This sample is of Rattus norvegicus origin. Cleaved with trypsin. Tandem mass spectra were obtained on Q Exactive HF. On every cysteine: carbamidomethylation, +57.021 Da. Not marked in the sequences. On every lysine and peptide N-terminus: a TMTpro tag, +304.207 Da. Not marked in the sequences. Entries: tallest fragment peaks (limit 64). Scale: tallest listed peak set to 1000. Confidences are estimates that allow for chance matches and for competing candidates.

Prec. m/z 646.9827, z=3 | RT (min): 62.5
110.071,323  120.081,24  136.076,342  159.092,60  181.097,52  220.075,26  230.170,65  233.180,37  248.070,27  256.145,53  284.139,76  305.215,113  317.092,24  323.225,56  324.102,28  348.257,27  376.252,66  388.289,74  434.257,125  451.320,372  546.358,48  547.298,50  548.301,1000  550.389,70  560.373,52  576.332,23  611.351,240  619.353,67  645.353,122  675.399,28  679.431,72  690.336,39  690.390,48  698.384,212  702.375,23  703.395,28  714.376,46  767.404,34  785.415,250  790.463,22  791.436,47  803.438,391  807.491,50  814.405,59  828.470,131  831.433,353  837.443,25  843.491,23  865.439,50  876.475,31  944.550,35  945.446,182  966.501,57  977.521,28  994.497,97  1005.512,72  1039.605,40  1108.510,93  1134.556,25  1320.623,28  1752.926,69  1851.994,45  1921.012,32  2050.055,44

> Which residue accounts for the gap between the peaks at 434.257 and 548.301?
The residue matching the gap of 114.044 is asparagine (N), residue mass 114.043.

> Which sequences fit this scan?
ENPWYCSSCK
How sure: 99%

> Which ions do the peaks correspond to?
136.076 [Imm-Y], 159.092 [Imm-W], 220.075 [internal CS-CO], 248.070 [internal CS], 256.145 [internal PW-CO], 284.139 [internal PW], 305.215 [tag ion], 324.102 [internal YC], 434.257 [b1], 451.320 [y1], 548.301 [b2], 611.351 [y2], 645.353 [b3], 698.384 [y3], 767.404 [y4-H2O], 785.415 [y4], 803.438 [a4], 814.405 [b4-NH3], 831.433 [b4], 945.446 [y5], 966.501 [a5], 994.497 [b5], 1108.510 [y6]